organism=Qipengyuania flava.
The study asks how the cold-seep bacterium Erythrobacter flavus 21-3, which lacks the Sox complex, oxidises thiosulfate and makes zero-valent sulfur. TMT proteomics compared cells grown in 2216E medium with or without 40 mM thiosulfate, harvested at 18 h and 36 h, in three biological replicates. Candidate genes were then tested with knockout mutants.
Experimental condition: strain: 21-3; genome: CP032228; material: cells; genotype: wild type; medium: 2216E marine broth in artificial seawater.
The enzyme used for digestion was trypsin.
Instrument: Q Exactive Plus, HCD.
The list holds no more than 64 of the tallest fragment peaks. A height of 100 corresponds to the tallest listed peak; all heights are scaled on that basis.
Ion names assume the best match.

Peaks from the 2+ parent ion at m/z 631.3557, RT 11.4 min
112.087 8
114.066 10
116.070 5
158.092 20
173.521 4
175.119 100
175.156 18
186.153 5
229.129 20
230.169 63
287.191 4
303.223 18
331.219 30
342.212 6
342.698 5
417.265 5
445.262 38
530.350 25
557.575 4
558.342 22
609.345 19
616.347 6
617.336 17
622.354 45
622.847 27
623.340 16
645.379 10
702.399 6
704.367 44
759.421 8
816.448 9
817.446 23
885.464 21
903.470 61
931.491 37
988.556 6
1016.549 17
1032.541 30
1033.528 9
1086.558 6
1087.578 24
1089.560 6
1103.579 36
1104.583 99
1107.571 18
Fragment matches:
y1: 175.119
y7: 617.336
y8: 704.367
y9: 817.446
y10: 931.491
b1: 331.219
b2: 445.262
b3: 558.342
b4: 645.379
b5: 702.399
b6: 759.421
b7: 816.448
b8: 903.470
b9: 1016.549
b10: 1087.578
y1-NH3: 158.092
y2-NH3: 229.129
y3-NH3: 342.212
b8-H2O: 885.464
a1: 303.223
a2: 417.265
a3: 530.350
a9: 988.556
prec-H2O++: 622.354
prec-NH3++: 622.847
Imm-R-NH3: 112.087
tag ion: 230.169
Sequence: [+229.1629]-TNISGGGSLAR
Certainty: high, 99%
Close rivals: none in contention
Monoisotopic mass: 1260.6989 Da | Precursor error: -1.6 ppm | Bonds covered: 10 of 10 | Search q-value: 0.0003 | Protein's organism: Qipengyuania flava | Order taken from the database: none